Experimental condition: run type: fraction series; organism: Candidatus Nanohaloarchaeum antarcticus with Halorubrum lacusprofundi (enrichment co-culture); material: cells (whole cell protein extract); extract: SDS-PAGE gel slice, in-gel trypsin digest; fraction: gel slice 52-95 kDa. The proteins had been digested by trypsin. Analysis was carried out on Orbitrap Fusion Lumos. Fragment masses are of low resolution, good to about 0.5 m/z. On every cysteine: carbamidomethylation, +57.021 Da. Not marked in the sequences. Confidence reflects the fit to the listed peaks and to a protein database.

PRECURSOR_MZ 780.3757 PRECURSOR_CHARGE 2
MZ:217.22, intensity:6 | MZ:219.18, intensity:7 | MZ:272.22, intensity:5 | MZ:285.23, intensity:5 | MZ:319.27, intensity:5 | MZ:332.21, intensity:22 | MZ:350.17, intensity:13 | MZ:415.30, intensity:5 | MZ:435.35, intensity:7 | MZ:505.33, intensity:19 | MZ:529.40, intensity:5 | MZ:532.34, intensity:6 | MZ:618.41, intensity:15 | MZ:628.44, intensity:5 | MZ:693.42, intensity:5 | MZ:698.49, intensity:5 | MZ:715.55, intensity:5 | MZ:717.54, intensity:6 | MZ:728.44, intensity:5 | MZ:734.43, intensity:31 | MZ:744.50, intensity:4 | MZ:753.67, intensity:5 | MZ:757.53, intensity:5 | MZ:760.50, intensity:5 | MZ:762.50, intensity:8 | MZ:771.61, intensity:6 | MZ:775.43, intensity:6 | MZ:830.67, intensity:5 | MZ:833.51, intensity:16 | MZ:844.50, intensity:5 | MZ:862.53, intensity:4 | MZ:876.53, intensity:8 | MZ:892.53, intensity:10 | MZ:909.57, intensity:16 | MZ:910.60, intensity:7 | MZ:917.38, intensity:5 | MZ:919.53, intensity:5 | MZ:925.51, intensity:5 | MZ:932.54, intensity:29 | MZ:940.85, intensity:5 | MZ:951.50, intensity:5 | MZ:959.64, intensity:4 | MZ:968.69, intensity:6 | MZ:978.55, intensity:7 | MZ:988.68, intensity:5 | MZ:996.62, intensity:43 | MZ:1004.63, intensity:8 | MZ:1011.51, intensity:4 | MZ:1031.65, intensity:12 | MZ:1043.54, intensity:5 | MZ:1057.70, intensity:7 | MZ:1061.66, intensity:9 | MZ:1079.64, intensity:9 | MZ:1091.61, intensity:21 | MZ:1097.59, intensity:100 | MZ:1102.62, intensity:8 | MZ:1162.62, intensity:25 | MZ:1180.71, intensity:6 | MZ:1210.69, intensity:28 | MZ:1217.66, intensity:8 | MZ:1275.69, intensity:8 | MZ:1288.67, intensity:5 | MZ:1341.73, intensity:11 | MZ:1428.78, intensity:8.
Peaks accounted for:
319.27	y3
505.33	y5
618.41	y6
909.57	y8
996.62	y9
1097.59	y10
1210.69	y11
1341.73	y12
1428.78	y13
219.18	b2
350.17	b3
892.53	y8-17
978.55	y9-18
1079.64	y10-18
332.21	b3-18
762.50	b7-17
925.51	b8-17
435.35	a4
771.61	p-18(2+)
910.60	y8+i
Proposed sequence: MSMITSQYLGETAK
Reliability: secure, 99%
Precursor mass error: -0.2 ppm
Matched intensity: 50%
Backbone bonds with an ion: 9 of 13
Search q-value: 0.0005
Order not shown by the fragments: Q7-Y8, G10-E11, T12-K14